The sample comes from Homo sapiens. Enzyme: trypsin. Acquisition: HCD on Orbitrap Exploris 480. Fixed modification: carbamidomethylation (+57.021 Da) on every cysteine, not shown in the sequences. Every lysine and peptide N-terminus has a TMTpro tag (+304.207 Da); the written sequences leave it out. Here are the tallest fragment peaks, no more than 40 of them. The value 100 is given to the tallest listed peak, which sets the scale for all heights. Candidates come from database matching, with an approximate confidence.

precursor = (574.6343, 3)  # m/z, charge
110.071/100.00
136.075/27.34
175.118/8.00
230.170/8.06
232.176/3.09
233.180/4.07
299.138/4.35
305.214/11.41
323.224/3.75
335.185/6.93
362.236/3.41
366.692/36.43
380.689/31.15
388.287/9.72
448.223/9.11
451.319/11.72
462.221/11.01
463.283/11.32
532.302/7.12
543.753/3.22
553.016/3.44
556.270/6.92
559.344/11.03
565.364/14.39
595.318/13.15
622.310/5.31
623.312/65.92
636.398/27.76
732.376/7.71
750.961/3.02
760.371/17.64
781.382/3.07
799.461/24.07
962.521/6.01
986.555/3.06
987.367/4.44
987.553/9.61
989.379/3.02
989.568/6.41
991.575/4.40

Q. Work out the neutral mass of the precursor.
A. It comes to 1720.881 Da, via (m/z − 1.00728) × 3.

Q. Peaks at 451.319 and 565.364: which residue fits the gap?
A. The difference is 114.045, which corresponds to asparagine (N), residue mass 114.043.

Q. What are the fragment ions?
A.
451.32  y1+
565.36  y2+
636.40  y3+
799.46  y4+
962.52  y5+
362.24  b1+
463.28  b2+
623.31  b3+
760.37  b4+
380.69  b4++
462.22  b5++
543.75  b6++
595.32  a3+
732.38  a4+
110.07  H immonium
136.08  Y immonium
305.21  intact tag

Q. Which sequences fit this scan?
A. GTCHYYANK, secure

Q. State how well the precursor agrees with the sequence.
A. The error is -2.4 ppm relative to the theoretical m/z of 574.6357.

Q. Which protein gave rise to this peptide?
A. Collagen alpha-2(IV) chain (COL4A2, P08572), residues 1663 to 1671.

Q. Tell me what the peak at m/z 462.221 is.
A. The ion observed at m/z 462.221 is b5++. It represents the first 5 residues (GTCHY), charge 2+.

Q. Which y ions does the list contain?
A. y1, y2, y3, y4 and y5.